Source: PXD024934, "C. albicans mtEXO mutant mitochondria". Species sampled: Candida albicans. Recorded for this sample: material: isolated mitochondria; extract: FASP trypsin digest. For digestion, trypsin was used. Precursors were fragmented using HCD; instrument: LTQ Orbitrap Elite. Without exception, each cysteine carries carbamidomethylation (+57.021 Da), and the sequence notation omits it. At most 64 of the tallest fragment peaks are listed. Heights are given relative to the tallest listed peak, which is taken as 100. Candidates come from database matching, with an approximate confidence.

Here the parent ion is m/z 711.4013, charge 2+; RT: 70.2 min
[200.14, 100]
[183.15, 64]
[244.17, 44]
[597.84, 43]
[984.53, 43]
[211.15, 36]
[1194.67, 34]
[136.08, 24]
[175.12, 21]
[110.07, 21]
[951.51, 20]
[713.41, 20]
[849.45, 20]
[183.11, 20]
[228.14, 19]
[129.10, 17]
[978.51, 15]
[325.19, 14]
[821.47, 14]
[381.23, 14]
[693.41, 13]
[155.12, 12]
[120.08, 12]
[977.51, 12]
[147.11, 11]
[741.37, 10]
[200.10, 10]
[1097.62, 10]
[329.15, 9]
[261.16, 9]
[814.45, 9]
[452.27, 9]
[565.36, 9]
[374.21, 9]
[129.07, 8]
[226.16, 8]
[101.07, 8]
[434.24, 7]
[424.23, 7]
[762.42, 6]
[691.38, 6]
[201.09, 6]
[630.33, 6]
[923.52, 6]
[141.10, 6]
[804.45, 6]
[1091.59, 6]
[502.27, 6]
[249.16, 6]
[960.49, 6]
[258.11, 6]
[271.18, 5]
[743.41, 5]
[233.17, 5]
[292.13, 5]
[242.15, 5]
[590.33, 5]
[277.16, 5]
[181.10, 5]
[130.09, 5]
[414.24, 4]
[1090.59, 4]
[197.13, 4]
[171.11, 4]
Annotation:
147.11  y1 +K
244.17  y2 +P
381.23  y3 +H
452.27  y4 +A
693.41  y6 +QL
821.47  y7 +Q
984.53  y8 +Y
1097.62  y9 +I
1194.67  y10 +P
597.84  y10^2
228.14  b2 +NL
325.19  b3 +P
129.10  y1-H2O
130.09  y1-NH3
226.16  y2-H2O
804.45  y7-NH3
200.14  a2
183.15  internal LP-CO
211.15  internal LP
242.15  internal QL
249.16  internal IY-CO
277.16  internal IY
292.13  internal YQ
374.21  internal PIY
502.27  internal PIYQ
630.33  internal PIYQQ
743.41  internal PIYQQL
101.07  imm(Q)
110.07  imm(H)
136.08  imm(Y)
Ranked matches:
1. NLPIYQQLAHPK	99%
PTMs: none
Elemental formula: C66H104N18O17
Mass error: +3.8 ppm
Explained intensity: 66%
Backbone bonds with an ion: 9 of 11
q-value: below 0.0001
Source protein: Thioesterase domain-containing protein (CAALFM_C504770WA, Q5AK57)
Residues: 92-103
Organism: Candida albicans
Measured neutral mass: 1420.788 Da
Further peaks fit a co-eluting peptide: AGAELQSATSAAVSR, 2+, precursor 709.87. Ions: b2 129.07, y1 175.12, b3 200.10, b4 329.15, y6 590.33, y7 691.38, y8 762.42, y9 849.45, y10 977.51, y11 1090.59